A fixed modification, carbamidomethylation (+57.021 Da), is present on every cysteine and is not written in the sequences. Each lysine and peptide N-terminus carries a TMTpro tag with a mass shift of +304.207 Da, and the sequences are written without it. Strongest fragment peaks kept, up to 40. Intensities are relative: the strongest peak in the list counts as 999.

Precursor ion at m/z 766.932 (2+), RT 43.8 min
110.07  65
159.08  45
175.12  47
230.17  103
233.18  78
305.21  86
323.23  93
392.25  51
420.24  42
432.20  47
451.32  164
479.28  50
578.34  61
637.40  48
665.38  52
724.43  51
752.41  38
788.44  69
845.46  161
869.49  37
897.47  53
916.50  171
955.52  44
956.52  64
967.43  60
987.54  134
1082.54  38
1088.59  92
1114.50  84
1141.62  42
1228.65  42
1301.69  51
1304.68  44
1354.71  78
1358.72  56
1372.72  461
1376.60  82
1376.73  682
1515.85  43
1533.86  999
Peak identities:
y1: 451.32
y2: 637.40
y3: 724.43
y6: 955.52
y8: 1141.62
b1: 392.25
b2: 479.28
b3: 578.34
b4: 665.38
b5: 752.41
b8: 1082.54
whole tag: 305.21
Proposed sequence: SSVSSGSWK (0.90)
Molecular formula: C55[13C]14H111N13[15N]4O21
Theoretical neutral mass: 1531.8492 Da
Share of listed intensity explained: 15%
Source protein: Chromosome alignment-maintaining phosphoprotein 1 (Champ1, A6IWF8)
Species: Rattus norvegicus

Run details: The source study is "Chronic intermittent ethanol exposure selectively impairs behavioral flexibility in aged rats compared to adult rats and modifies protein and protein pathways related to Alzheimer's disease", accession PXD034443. organism=Rattus norvegicus. Digestion of the proteins employed trypsin. Measurements were performed with Q Exactive HF as the instrument.